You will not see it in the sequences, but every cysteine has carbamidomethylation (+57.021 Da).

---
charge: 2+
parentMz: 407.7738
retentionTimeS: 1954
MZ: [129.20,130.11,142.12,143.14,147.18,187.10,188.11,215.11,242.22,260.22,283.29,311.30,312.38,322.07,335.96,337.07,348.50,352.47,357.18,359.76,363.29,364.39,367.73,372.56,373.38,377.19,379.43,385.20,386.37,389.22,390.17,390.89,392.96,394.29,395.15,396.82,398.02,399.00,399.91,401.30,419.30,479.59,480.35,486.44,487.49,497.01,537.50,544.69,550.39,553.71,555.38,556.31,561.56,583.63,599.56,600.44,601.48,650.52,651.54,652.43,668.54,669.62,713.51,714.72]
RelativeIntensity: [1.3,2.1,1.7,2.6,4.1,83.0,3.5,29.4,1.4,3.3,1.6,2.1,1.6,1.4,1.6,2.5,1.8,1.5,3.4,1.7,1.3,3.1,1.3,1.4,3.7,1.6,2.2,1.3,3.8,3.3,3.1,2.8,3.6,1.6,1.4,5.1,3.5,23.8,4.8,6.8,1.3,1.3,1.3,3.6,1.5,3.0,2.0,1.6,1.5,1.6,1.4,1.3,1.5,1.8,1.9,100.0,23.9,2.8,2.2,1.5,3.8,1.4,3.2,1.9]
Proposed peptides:
* TLNLLLK, probability 0.99
Formula: C38H71N9O10
Calculated mass: 813.5324 Da
Precursor error: +0.8 ppm
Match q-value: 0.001
Protein match: Kinetoplast ribosomal PPR-repeat containing protein 3 (TB927.1.1160, Q4GZA2)
Position in protein: 467-473
Species: Trypanosoma brucei
Measured neutral mass: 813.533 Da
Residues the ladder does not order: none
Ions assigned:
ion	m/z
y1-NH3	130.11
y1	147.18
a2	187.10
b2	215.11
y2	260.22
b3-H2O	311.30
y3	373.38
precursor-H2O(2+)	399.00
y4	486.44
y4 isotope	487.49
y5	600.44
y5 isotope	601.48
b6-H2O	650.52
b6	668.54
b6 isotope	669.62
y6	713.51

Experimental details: The sample analysed here came from Trypanosoma brucei brucei TREU927. Conditions of this sample: strain: TREU927; material: affinity-purified mitoribosomal small subunit assembly intermediate. Protease: trypsin. Instrument of acquisition: LTQ Orbitrap Elite. Fragments were measured at unit resolution, so match them within 0.5 m/z.